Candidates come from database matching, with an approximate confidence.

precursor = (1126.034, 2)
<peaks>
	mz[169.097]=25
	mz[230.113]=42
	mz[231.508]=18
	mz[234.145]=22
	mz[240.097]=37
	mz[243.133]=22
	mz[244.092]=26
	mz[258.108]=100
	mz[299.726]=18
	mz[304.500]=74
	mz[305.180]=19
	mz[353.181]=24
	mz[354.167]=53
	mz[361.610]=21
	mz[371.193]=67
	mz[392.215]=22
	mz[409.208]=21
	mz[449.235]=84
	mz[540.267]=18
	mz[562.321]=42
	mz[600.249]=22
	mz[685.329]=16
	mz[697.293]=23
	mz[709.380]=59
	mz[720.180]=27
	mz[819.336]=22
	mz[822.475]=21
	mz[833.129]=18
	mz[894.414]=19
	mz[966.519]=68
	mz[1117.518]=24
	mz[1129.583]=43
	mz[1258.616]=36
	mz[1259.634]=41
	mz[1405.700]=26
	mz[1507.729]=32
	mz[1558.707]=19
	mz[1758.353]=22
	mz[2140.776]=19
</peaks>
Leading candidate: QEIMNETFEYGSLFLGSASK
Assignment confidence: 0.99
Modified residues: none
Theoretical neutral mass: 2250.0515 Da
Explained intensity: 64%
Cleavages seen: 13 of 19
Species: Homo sapiens
Neutral mass: 2250.053 Da
Assignments: 230.113 is a2, 234.145 is y2, 240.097 is b2-H2O, 243.133 is int(EI), 244.092 is int(NE), 258.108 is b2, 305.180 is y3, 353.181 is b3-H2O, 354.167 is b3-NH3, 371.193 is b3, 392.215 is y4, 449.235 is y5, 562.321 is y6, 709.380 is y7, 822.475 is y8, 966.519 is y10, 1117.518 is precursor-NH3++, 1129.583 is y11, 1258.616 is y12, 1405.700 is y13

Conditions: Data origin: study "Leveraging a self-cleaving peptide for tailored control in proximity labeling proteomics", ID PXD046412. Taxonomy: Homo sapiens. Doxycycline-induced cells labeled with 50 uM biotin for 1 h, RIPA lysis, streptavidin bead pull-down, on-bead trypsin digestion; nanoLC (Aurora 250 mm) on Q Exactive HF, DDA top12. Recorded for this sample: material: cells; extract: streptavidin pull-down of biotinylated proteins. Protein digestion was performed with trypsin. Source instrument: Q Exactive HF. Fragments with a clear isotope pattern were recalculated as singly charged ions.